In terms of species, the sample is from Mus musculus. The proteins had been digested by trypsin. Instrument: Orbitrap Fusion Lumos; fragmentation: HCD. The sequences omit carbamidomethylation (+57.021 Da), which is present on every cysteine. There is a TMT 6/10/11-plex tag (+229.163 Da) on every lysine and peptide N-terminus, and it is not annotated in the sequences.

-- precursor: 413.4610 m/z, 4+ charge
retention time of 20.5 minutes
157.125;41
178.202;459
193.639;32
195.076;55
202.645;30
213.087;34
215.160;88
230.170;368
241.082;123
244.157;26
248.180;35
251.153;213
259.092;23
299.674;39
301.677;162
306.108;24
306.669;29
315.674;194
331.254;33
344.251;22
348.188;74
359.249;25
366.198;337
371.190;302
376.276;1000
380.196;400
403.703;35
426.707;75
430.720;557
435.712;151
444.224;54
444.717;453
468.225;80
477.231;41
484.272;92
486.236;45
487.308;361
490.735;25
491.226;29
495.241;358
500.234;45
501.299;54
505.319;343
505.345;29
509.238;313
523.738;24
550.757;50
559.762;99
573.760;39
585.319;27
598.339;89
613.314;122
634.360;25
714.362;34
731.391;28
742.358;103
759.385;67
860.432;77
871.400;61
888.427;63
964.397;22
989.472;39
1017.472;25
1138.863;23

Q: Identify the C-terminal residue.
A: Lysine, written K.

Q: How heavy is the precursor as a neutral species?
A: Taking the proton mass 1.00728 off the m/z and then multiplying by 4 gives 1649.815 Da.

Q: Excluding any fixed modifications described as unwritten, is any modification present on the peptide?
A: No.

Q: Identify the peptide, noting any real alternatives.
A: RDEEEEEEK, probability 0.99

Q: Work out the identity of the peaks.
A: 376.28 (y1), 505.32 (y2), 634.36 (y3), 193.64 (b1++), 501.30 (b2), 251.15 (b2++), 315.67 (b3++), 759.39 (b4), 380.20 (b4++), 888.43 (b5), 444.72 (b5++), 1017.47 (b6), 509.24 (b6++), 573.76 (b7++), 359.25 (y1-NH3), 487.31 (y2-H2O), 244.16 (y2-H2O++), 484.27 (b2-NH3), 613.31 (b3-NH3), 306.67 (b3-H2O++), 742.36 (b4-NH3), 371.19 (b4-H2O++), 871.40 (b5-NH3), 435.71 (b5-H2O++), 500.23 (b6-H2O++), 731.39 (a4), 860.43 (a5), 989.47 (a6), 241.08 (int. EE-H2O), 259.09 (int. EE), 230.17 (intact tag)

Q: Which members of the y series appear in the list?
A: y1, y2 and y3.